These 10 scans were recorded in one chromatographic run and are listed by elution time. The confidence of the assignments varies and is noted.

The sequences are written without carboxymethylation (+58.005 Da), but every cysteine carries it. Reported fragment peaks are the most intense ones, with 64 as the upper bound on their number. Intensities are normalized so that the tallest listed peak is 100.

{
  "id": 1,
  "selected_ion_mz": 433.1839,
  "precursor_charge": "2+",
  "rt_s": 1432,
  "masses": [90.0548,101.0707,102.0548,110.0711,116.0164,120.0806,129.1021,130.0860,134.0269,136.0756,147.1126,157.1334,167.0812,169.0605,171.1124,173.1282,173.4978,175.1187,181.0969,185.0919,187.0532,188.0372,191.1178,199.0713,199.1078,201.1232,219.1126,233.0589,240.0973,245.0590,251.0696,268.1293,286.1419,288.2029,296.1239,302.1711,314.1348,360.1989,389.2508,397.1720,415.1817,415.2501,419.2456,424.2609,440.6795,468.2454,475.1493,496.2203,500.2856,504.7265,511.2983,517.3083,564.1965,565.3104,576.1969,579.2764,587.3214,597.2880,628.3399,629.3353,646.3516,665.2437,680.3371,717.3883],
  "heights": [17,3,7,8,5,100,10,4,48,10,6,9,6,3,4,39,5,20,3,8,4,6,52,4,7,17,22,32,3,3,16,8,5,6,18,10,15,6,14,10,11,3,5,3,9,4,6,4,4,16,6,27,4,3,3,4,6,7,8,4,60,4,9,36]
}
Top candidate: TVTPSECA, probable, 90%
Modified residues: only the fixed ones; Calculated mass: 864.3535 Da; Mass error: -0.3 ppm; Stretches of unproven order: T1-V2, P4-E6
What each peak is: 90.0548 is y1 | 251.0696 is y2 | 564.1965 is y5 | 665.2437 is y6 | 201.1232 is b2 | 302.1711 is b3 | 233.0589 is y2-H2O | 468.2454 is b5-H2O | 597.2880 is b6-H2O | 173.1282 is a2 | 102.0548 is imm. E

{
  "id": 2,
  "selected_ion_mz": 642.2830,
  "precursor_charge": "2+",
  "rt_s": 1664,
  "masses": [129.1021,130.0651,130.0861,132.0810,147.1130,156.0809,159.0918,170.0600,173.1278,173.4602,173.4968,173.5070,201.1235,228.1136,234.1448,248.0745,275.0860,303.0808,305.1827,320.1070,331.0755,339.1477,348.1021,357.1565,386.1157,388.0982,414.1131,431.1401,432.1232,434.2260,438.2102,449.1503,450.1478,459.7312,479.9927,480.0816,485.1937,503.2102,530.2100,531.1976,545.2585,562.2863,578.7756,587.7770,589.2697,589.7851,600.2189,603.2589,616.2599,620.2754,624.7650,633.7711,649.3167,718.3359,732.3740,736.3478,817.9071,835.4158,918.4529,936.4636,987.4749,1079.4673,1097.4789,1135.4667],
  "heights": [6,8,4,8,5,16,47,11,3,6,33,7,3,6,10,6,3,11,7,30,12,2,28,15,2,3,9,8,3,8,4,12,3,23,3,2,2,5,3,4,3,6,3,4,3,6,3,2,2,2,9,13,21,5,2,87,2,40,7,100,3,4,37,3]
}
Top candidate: WCTVSSQEASK, confident, 99%
Modified residues: only the fixed ones; Calculated mass: 1282.5500 Da; Mass error: +1.2 ppm; Stretches of unproven order: none
What each peak is: 147.1130 is y1 | 234.1448 is y2 | 305.1827 is y3 | 434.2260 is y4 | 562.2863 is y5 | 649.3167 is y6 | 736.3478 is y7 | 835.4158 is y8 | 936.4636 is y9 | 1097.4789 is y10 | 348.1021 is b2 | 449.1503 is b3 | 129.1021 is y1-H2O | 130.0861 is y1-NH3 | 545.2585 is y5-NH3 | 718.3359 is y7-H2O | 918.4529 is y9-H2O | 459.7312 is y9-H2O²⁺ | 1079.4673 is y10-H2O | 431.1401 is b3-H2O | 530.2100 is b4-H2O | 320.1070 is a2 | 633.7711 is precursor-NH3²⁺ | 173.1278 is TV-CO internal | 201.1235 is TV internal | 159.0918 is imm. W

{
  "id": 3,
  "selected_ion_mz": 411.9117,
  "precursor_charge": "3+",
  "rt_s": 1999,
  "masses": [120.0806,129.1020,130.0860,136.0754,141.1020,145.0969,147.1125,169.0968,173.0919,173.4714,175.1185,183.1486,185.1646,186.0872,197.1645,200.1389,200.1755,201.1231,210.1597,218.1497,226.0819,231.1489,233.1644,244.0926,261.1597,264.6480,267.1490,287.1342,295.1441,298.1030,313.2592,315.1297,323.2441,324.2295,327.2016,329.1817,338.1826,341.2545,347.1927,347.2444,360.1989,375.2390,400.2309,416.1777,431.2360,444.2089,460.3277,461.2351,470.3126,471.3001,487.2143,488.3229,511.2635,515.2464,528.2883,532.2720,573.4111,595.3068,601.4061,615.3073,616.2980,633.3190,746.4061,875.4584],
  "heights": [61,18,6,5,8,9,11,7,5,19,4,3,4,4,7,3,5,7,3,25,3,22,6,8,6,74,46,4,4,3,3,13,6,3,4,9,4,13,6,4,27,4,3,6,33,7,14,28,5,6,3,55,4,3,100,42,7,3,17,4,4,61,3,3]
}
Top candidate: KVIFITANEAK, confident, 99%
Modified residues: none; Calculated mass: 1232.7129 Da; Mass error: +0.3 ppm; Stretches of unproven order: K1-I3
What each peak is: 147.1125 is y1 | 218.1497 is y2 | 347.1927 is y3 | 461.2351 is y4 | 532.2720 is y5 | 633.3190 is y6 | 746.4061 is y7 | 341.2545 is b3 | 488.3229 is b4 | 601.4061 is b5 | 129.1020 is y1-H2O | 130.0860 is y1-NH3 | 200.1389 is y2-H2O | 201.1231 is y2-NH3 | 329.1817 is y3-H2O | 444.2089 is y4-NH3 | 515.2464 is y5-NH3 | 615.3073 is y6-H2O | 616.2980 is y6-NH3 | 875.4584 is y8-H2O | 210.1597 is b2-H2O | 323.2441 is b3-H2O | 324.2295 is b3-NH3 | 470.3126 is b4-H2O | 471.3001 is b4-NH3 | 200.1755 is a2 | 313.2592 is a3 | 460.3277 is a4 | 573.4111 is a5 | 145.0969 is TA-CO internal | 173.0919 is TA internal | 186.0872 is AN internal | 226.0819 is NE-H2O internal | 233.1644 is IF-CO internal | 244.0926 is NE internal | 261.1597 is IF internal | 287.1342 is TAN internal | 315.1297 is ANE internal | 416.1777 is TANE internal | 120.0806 is imm. F

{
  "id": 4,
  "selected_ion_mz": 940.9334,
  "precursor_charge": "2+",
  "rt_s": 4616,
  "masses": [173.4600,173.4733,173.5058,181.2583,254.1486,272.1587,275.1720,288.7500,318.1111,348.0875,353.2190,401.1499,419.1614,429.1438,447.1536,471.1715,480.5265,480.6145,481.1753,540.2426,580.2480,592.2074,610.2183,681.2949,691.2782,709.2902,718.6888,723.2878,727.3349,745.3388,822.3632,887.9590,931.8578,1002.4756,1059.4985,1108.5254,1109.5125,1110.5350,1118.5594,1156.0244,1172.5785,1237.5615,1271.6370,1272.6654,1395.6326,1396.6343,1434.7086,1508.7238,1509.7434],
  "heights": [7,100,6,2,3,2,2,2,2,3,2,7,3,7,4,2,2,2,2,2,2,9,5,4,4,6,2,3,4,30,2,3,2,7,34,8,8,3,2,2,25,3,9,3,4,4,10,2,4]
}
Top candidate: ECGVYVIGGSIPEEDAGK, probable, 90%
Modified residues: only the fixed ones; Calculated mass: 1879.8510 Da; Mass error: +0.7 ppm; Stretches of unproven order: E1-G3, G9-I11, P12-D15, A16-K18
What each peak is: 275.1720 is y3 | 745.3388 is y7 | 1002.4756 is y10 | 1059.4985 is y11 | 1172.5785 is y12 | 1271.6370 is y13 | 1434.7086 is y14 | 348.0875 is b3 | 447.1536 is b4 | 610.2183 is b5 | 709.2902 is b6 | 822.3632 is b7 | 727.3349 is y7-H2O | 429.1438 is b4-H2O | 592.2074 is b5-H2O | 691.2782 is b6-H2O | 419.1614 is a4 | 681.2949 is a6 | 318.1111 is CGV internal | 471.1715 is PEED internal | 481.1753 is CGVY internal

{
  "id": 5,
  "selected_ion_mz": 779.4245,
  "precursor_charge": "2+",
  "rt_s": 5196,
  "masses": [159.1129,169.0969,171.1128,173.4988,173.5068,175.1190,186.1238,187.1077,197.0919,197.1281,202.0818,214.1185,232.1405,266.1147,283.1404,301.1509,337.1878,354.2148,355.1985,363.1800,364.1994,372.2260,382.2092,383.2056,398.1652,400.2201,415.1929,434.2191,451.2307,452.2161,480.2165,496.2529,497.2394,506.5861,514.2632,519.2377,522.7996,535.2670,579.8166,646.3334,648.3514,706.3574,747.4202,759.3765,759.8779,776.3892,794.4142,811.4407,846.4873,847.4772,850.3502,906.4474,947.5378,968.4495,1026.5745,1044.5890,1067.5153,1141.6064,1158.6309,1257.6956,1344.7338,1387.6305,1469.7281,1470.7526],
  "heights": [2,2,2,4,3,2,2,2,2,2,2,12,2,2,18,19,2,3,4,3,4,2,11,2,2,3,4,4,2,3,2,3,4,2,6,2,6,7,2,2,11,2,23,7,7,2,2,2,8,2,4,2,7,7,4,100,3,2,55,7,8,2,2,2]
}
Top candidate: VNSVNPTVVLTAMGR, confident, 99%
Modified residues: none; Calculated mass: 1556.8345 Da; Mass error: -0.0 ppm; Stretches of unproven order: V1-N2
What each peak is: 175.1190 is y1 | 232.1405 is y2 | 363.1800 is y3 | 434.2191 is y4 | 535.2670 is y5 | 648.3514 is y6 | 747.4202 is y7 | 846.4873 is y8 | 947.5378 is y9 | 1044.5890 is y10 | 522.7996 is y10²⁺ | 1158.6309 is y11 | 579.8166 is y11²⁺ | 1257.6956 is y12 | 1344.7338 is y13 | 214.1185 is b2 | 301.1509 is b3 | 400.2201 is b4 | 514.2632 is b5 | 811.4407 is b8 | 1026.5745 is y10-H2O | 1141.6064 is y11-NH3 | 197.0919 is b2-NH3 | 283.1404 is b3-H2O | 382.2092 is b4-H2O | 496.2529 is b5-H2O | 497.2394 is b5-NH3 | 186.1238 is a2 | 372.2260 is a4 | 159.1129 is SV-CO internal | 169.0969 is SV-H2O internal | 187.1077 is SV internal | 202.0818 is NS internal | 415.1929 is NSVN internal

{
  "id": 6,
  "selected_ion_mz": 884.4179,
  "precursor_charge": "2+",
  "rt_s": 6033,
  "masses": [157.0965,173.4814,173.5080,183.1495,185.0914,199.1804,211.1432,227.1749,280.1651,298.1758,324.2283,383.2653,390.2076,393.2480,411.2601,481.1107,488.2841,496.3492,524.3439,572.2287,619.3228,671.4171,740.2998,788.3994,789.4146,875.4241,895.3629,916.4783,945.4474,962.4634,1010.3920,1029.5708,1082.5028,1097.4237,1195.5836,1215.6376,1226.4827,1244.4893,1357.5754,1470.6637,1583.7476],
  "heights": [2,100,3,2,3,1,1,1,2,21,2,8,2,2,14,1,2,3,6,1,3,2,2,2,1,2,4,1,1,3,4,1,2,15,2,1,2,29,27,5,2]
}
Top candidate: SPLIIFSDCDMGNAVK, confident, 99%
Modified residues: only the fixed ones; Calculated mass: 1766.8219 Da; Mass error: -0.4 ppm; Stretches of unproven order: S1-P2, C9-D10, G12-K16
What each peak is: 488.2841 is y5 | 619.3228 is y6 | 895.3629 is y8 | 1010.3920 is y9 | 1097.4237 is y10 | 1244.4893 is y11 | 1357.5754 is y12 | 1470.6637 is y13 | 1583.7476 is y14 | 185.0914 is b2 | 298.1758 is b3 | 411.2601 is b4 | 524.3439 is b5 | 671.4171 is b6 | 1226.4827 is y11-H2O | 280.1651 is b3-H2O | 393.2480 is b4-H2O | 157.0965 is a2 | 383.2653 is a4 | 496.3492 is a5 | 183.1495 is PL-CO internal | 199.1804 is LI-CO internal | 211.1432 is PL internal | 227.1749 is LI internal | 324.2283 is PLI internal

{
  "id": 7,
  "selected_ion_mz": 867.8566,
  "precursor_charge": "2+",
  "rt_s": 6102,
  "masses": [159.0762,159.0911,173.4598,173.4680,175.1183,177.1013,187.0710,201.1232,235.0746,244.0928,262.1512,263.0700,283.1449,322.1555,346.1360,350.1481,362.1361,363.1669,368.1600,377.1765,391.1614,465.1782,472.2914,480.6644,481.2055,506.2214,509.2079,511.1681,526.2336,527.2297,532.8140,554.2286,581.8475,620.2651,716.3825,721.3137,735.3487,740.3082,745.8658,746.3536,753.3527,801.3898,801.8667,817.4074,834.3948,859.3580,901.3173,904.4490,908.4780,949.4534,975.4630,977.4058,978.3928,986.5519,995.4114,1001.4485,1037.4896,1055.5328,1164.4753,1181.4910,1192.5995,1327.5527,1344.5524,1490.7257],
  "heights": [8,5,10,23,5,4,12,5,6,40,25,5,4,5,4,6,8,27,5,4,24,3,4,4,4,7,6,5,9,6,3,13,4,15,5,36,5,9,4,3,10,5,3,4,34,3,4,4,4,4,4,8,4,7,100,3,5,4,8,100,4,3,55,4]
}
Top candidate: DAGFYWCLTNEDSR, confident, 99%
Modified residues: only the fixed ones; Calculated mass: 1733.6991 Da; Mass error: -0.3 ppm; Stretches of unproven order: D1-A2
What each peak is: 175.1183 is y1 | 262.1512 is y2 | 377.1765 is y3 | 506.2214 is y4 | 620.2651 is y5 | 721.3137 is y6 | 834.3948 is y7 | 995.4114 is y8 | 1181.4910 is y9 | 1344.5524 is y10 | 187.0710 is b2 | 244.0928 is b3 | 391.1614 is b4 | 554.2286 is b5 | 740.3082 is b6 | 901.3173 is b7 | 977.4058 is y8-H2O | 978.3928 is y8-NH3 | 1164.4753 is y9-NH3 | 159.0762 is a2 | 363.1669 is a4 | 526.2336 is a5 | 322.1555 is YW-CO internal | 350.1481 is YW internal | 368.1600 is GFY internal | 511.1681 is YWC internal | 159.0911 is imm. W

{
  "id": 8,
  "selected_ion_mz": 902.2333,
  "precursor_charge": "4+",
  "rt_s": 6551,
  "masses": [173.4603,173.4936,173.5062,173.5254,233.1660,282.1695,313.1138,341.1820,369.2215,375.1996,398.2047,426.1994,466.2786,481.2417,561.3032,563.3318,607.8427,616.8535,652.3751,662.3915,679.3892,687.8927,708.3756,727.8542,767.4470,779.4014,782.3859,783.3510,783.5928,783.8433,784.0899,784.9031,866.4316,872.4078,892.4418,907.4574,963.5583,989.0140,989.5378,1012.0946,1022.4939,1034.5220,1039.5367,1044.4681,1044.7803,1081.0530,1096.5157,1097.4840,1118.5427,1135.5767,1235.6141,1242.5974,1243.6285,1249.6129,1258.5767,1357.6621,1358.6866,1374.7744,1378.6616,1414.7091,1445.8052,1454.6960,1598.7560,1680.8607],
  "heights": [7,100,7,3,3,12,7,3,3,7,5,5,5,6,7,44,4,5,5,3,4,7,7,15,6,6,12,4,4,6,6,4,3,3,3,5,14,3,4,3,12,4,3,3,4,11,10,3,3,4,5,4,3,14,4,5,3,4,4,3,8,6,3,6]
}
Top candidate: KPAAGLSAAPVPTAAAAPSPAGAPLLDFGNDFVPPPPR, probable, 90%
Modified residues: none; Calculated mass: 3604.9042 Da; Mass error: -0.0 ppm; Stretches of unproven order: K1-A9, P10-V11, P12-A14, P18-S19, P20-A23, P24-L26, D27-F32, P36-R38
What each peak is: 369.2215 is y3 | 466.2786 is y4 | 563.3318 is y5 | 282.1695 is y5²⁺ | 662.3915 is y6 | 1357.6621 is y12 | 1680.8607 is y15 | 989.0140 is y19²⁺ | 1081.0530 is y21²⁺ | 767.4470 is b9 | 963.5583 is b11 | 616.8535 is b14²⁺ | 652.3751 is b15²⁺ | 1374.7744 is b16 | 687.8927 is b16²⁺ | 1445.8052 is b17 | 907.4574 is y8-NH3 | 679.3892 is b8-NH3 | 607.8427 is b14-H2O²⁺ | 341.1820 is PTAA internal | 481.2417 is PSPAGA internal

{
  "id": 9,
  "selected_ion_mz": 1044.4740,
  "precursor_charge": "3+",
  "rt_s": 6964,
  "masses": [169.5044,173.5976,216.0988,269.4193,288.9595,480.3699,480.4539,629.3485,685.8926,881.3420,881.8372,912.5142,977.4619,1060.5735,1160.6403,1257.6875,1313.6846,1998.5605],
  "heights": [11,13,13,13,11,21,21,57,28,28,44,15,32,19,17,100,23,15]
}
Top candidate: WSHPPECINTDCFDLPTFNDAVVIGPK, possible, 60%
What each peak is: 912.5142 is y9 | 1160.6403 is y11 | 1257.6875 is y12 | 629.3485 is y12²⁺ | 685.8926 is y13²⁺ | 881.3420 is b14²⁺ | 216.0988 is NT internal | 881.8372 is b14²⁺ isotope

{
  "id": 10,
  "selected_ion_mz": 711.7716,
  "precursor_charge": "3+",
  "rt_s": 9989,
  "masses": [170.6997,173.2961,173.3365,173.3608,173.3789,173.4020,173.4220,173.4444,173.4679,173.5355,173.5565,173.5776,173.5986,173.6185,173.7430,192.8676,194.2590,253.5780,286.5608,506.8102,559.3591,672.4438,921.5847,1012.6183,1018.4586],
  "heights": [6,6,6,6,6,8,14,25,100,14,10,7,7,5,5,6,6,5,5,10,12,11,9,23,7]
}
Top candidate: TLAQLLAPLLSPGSVLVLTAR, possible, 60%
What each peak is: 559.3591 is y5 | 672.4438 is y6 | 1012.6183 is y10 | 506.8102 is y10²⁺ | 921.5847 is b9

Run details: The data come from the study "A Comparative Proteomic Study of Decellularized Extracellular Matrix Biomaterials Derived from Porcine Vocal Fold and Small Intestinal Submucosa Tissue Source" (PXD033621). Sample organism: Sus scrofa. The study compares the proteomes of decellularized extracellular matrix (dECM) biomaterials from two porcine tissue sources. Native vocal fold tissue, vocal fold dECM, and a commercial small intestinal submucosa dECM were each analysed in six runs. Sample conditions: material: vocal fold; treatment: native (not decellularized). Enzyme: trypsin. These spectra were measured on Orbitrap Fusion.